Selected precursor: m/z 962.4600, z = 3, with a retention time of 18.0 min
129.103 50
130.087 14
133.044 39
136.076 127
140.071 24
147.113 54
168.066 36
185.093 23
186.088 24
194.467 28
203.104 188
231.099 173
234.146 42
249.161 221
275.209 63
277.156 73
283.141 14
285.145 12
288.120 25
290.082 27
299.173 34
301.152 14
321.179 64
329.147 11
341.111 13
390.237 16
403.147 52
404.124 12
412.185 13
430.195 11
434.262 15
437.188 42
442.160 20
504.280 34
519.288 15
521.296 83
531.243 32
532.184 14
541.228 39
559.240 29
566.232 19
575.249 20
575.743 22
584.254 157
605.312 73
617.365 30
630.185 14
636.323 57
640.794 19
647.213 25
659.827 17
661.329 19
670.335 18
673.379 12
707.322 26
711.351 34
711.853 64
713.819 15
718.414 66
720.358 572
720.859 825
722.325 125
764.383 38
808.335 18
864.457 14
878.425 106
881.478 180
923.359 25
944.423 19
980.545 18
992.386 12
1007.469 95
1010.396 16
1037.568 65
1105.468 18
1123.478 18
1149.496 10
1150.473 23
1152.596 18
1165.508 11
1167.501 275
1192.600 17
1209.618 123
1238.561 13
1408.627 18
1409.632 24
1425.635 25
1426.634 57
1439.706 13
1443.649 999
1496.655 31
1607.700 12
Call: YQ[+0.9840]C[+57.0215]KNYYRLRTEGDGVYTLNDKK
Estimated probability: 0.35
Competing matches: YQC[+57.0215]KN[+0.9840]YYRLRTEGDGVYTLNDKK [0.30]; YQC[+57.0215]KNYYRLRTEGDGVYTLNDKK with an M+1 precursor [0.20]
Neutral mass: 2884.358 Da
Peaks accounted for (top candidate):
129.103,y1-H2O+
130.087,y1-NH3+
133.044,imm. C(cam)
136.076,imm. Y
147.113,y1+
275.209,y2+
288.120,internal-TEG
329.147,internal-GDGV
390.237,y3+
403.147,internal-TEGD
504.280,y4+
519.288,y9++
605.312,y11++
617.365,y5+
711.351,y13-H2O++
718.414,y6+
720.358,y13++
720.859,y13++ M+1
864.457,y7-NH3+
881.478,y7+
944.423,b15-H2O++
980.545,y8+
1037.568,y9+
1152.596,y10+
1192.600,y11-NH3+
1209.618,y11+
1439.706,y13+

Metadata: The sample is from Homo sapiens. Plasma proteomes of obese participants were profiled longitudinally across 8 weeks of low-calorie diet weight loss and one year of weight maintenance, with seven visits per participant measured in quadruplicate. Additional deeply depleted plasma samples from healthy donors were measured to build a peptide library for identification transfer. Sample details: material: blood plasma; clinical group: obesity; extract: undepleted plasma digest. Peptides were generated by digestion with trypsin. MS/MS fragmentation: HCD.